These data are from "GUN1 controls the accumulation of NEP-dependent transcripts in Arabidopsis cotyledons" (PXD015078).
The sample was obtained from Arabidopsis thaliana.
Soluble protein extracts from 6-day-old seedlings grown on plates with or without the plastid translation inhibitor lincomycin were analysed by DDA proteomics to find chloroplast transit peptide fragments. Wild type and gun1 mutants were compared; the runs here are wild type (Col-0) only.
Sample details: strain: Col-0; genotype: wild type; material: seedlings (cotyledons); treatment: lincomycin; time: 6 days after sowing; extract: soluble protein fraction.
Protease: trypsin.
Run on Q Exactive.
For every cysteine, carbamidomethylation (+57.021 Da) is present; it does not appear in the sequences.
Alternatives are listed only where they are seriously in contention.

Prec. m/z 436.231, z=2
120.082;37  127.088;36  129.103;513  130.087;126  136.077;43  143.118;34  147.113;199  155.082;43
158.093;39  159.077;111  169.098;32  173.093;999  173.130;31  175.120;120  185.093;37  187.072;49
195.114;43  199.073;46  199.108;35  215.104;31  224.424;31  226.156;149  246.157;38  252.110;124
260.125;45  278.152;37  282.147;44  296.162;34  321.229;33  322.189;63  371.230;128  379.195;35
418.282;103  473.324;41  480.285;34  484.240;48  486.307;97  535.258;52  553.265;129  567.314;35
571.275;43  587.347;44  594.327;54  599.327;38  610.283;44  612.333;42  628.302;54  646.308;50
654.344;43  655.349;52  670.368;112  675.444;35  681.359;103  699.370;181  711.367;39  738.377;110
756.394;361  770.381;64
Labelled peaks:
y2 173.093
y3 260.125
y7 646.308
b2 226.156
b6 612.333
b7 699.370
b8 756.394
y2-H2O 155.082
y7-H2O 628.302
b6-H2O 594.327
b7-H2O 681.359
b8-H2O 738.377
int(PPT-H2O) 278.152
int(PPT) 296.162
int(PPTTS) 484.240
int(PPTTSS) 571.275
Possible peptides:
  KPPTTSSGP: 99%
PTMs: none; Molecular formula: C37H62N10O14; Calculated mass: 870.4447 Da; Matched intensity: 44%; Cleavages seen: 4 of 8; Source protein: Vacuolar protein sorting-associated protein 29 (VPS29, Q9STT2)